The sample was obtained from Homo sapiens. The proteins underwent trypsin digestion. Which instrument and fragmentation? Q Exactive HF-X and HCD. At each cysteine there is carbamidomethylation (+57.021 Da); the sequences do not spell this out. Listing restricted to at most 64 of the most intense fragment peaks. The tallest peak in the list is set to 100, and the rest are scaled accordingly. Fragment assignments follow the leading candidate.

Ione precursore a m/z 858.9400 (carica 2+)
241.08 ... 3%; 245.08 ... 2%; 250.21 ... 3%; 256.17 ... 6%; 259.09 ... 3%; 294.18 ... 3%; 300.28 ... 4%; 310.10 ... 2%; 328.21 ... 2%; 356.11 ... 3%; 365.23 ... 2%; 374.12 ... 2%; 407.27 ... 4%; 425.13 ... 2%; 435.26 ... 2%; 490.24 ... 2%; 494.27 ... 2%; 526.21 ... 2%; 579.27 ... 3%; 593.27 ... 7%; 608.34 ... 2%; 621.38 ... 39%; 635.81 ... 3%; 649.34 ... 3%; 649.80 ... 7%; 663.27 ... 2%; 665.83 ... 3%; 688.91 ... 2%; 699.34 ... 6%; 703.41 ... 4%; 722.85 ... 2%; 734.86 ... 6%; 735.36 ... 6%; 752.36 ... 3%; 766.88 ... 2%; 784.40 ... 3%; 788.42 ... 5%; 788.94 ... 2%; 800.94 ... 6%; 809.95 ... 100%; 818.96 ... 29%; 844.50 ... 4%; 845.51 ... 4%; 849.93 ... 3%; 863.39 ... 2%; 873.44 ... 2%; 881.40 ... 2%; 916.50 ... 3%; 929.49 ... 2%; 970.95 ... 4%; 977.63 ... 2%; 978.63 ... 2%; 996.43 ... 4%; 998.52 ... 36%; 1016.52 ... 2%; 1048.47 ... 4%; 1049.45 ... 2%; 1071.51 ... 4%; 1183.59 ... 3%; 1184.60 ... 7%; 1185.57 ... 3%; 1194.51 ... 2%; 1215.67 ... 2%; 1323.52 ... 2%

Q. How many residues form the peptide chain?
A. It has 15 residues.

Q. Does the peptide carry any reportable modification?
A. Yes, the following: a heavy SILAC label on R7, phosphorylation on S10 and a heavy SILAC label on R15.

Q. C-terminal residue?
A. Residue: arginine (R).

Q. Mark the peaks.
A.
y2 +FR[Label:13C(6)]	328.21
y5 +PPV	621.38
y11++	665.83
y13++ +AM	766.88
b3 +ALA	256.17
b7	703.41
b9 +PE	929.49
y8-H3PO4	916.50
y12-NH3++	722.85
b10-H3PO4	998.52
p-H3PO4++	809.95
p-H2O++	849.93
internal PPV	294.18

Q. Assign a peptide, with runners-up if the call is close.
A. ALAMPGR[Label:13C(6)]PES[Phospho]PPVFR[Label:13C(6)]
Estimated confidence: 99%

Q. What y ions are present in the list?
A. y2, y5, y11 and y13.

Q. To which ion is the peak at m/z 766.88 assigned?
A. The ion y13++ accounts for m/z 766.88: the last 13 residues (AMPGRPESPPVFR), charge 2+.